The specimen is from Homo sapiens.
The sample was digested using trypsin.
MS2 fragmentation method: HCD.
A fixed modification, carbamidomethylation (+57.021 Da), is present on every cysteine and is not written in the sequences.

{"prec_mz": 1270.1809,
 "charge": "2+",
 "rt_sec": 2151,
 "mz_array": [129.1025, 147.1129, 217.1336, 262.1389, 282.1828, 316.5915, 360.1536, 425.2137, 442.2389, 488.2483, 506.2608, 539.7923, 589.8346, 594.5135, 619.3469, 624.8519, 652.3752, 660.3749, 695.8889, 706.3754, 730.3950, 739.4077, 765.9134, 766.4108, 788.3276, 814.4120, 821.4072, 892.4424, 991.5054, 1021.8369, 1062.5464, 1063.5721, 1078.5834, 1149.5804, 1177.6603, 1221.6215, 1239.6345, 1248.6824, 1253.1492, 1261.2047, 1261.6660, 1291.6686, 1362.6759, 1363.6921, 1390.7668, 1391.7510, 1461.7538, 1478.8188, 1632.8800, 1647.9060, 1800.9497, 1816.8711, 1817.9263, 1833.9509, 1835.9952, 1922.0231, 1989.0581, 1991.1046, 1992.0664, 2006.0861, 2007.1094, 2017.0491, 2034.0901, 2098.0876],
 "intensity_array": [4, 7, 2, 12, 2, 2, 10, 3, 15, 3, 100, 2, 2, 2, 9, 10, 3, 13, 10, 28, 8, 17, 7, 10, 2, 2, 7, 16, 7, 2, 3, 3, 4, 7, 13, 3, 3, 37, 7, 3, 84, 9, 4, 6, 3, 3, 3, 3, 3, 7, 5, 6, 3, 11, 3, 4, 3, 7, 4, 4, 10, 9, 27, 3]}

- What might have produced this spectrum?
  - (+43.01)-RIEPLSPELVAAASAVADSLPFDK, 0.99

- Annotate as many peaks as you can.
  y4 at 506.2608, parent-NH3++ at 1261.6660, b11 at 1248.6824, y6 at 706.3754, b20 at 2034.0901, b6 at 739.4077, y8 at 892.4424, b3 at 442.2389, b10 at 1177.6603, b12++ at 660.3749, y2 at 262.1389, b18 at 1833.9509, b15-NH3++ at 766.4108, PFD internal at 360.1536, b13++ at 695.8889, b20-NH3 at 2017.0491, y13 at 1291.6686, y5 at 619.3469, b14-H2O++ at 730.3950, y1 at 147.1129, b15-H2O++ at 765.9134, y7 at 821.4072, y11 at 1149.5804, y9 at 991.5054, b16 at 1647.9060, y18 at 1800.9497, b9 at 1078.5834, a20 at 2006.0861, y1-H2O at 129.1025, y14 at 1362.6759, b5 at 652.3752, b13 at 1390.7668, y15 at 1461.7538, y10 at 1062.5464, y21 at 2098.0876, y4-H2O at 488.2483, b3-NH3 at 425.2137